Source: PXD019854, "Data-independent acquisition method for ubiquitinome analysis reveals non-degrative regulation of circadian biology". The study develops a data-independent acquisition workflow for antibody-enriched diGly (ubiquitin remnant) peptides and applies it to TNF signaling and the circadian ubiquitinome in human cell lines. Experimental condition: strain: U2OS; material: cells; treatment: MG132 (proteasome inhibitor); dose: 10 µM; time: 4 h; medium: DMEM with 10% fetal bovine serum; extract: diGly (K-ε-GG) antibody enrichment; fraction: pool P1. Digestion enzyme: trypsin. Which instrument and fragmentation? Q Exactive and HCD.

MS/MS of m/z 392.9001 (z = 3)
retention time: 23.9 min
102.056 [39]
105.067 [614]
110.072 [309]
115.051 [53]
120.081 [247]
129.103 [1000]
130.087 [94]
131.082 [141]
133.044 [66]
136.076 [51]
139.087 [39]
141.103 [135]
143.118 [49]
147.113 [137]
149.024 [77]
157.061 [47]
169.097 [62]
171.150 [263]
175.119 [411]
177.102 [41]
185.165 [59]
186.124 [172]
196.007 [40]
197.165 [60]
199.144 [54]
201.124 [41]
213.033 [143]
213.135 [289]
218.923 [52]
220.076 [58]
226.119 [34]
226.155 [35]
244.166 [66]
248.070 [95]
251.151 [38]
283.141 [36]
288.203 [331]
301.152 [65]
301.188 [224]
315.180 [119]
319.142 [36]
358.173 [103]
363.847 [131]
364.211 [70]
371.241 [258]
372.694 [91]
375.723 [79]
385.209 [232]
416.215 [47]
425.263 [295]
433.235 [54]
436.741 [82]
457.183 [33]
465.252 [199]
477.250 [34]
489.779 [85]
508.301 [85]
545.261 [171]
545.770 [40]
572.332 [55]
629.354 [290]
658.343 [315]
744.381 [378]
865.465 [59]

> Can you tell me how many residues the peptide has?
Residue count: 9.

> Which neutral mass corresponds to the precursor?
Taking the proton mass 1.00728 off the m/z and then multiplying by 3 gives 1175.678 Da.

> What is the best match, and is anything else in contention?
VVIDK[+114.0429]HPVR (secure, 99%)

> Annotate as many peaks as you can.
175.119 y1, 110.072 imm(H), 171.150 a2, 371.241 y3, 186.124 y3²⁺, 508.301 y4, 489.779 y7²⁺, 375.723 y5²⁺, 865.465 y6, 433.235 y6²⁺, 199.144 b2
Probable second peptide in the scan: SC[+57.0215]GKDGFHIR [z=3] - 248.070 b2, 288.203 y2, 425.263 y3, 572.332 y4, 629.354 y5, 744.381 y6